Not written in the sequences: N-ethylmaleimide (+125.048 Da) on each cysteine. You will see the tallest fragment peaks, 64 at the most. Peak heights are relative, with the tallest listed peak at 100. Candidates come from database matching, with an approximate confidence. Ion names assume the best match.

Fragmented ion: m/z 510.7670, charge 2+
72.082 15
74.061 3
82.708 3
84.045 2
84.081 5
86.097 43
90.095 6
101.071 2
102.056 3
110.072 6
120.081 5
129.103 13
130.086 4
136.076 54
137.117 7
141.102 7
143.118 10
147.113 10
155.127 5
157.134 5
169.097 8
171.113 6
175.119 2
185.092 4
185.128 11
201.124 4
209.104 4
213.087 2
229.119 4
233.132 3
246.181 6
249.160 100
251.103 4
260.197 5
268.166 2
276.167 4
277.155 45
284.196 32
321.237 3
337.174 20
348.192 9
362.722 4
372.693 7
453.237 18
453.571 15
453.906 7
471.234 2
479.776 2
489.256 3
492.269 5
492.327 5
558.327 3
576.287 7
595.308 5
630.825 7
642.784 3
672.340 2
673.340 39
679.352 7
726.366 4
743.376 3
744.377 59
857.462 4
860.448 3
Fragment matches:
155.127,y1
489.256,y4
576.287,y5
673.340,y6
337.174,y6++
744.377,y7
372.693,y7++
857.462,y8
277.155,b2
348.192,b3
137.117,y1-H2O
726.366,y7-H2O
249.160,a2
141.102,internal-AP-CO
157.134,internal-IA-CO
169.097,internal-AP
185.092,internal-PS
185.128,internal-IA
86.097,immonium L/I
136.076,immonium Y
Rank 1: YIAPSGNYK(+8.01) (0.99)
PTMs: a heavy SILAC label on K9
Chemical formula: C41[13C]6H69N9[15N]2O14
Calculated mass: 1019.5167 Da
Error: +2.6 ppm
Intensity explained: 63%
Bonds covered: 6 of 8
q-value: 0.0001
Protein's organism: Drosophila melanogaster
Precursor neutral mass: 1019.519 Da
Order taken from the database: G6-Y8

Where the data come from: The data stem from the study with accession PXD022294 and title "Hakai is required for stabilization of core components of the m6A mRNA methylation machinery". Taxon: Drosophila melanogaster. The sample: strain: S2R+; material: cells; silac mix: Hakai knockdown (heavy) vs lacZ control knockdown (light), forward. The proteins underwent trypsin digestion. Acquisition: HCD on Q Exactive Plus.